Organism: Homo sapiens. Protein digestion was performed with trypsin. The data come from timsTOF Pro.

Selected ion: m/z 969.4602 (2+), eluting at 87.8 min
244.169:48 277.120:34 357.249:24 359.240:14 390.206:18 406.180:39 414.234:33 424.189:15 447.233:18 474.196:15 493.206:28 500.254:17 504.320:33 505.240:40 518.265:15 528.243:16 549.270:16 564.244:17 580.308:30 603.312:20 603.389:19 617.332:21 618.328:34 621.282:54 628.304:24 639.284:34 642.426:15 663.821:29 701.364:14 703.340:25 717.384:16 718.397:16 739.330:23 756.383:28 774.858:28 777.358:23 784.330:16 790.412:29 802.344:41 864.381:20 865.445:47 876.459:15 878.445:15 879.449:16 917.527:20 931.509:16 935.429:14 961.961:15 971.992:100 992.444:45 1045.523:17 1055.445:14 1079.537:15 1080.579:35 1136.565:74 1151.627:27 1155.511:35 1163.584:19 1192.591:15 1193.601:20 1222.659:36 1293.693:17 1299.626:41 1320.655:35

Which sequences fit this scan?
EFFSQYGDVM(ox)DVFIPK 99%

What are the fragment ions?
244.169 (y2); 277.120 (b2); 357.249 (y3); 406.180 (b3-H2O); 424.189 (b3); 493.206 (b4-H2O); 504.320 (y4); 603.389 (y5); 639.284 (b5); 784.330 (b6-H2O); 802.344 (b6); 865.445 (y7); 1055.445 (b9-H2O); 1079.537 (y9); 1136.565 (y10); 1299.626 (y11)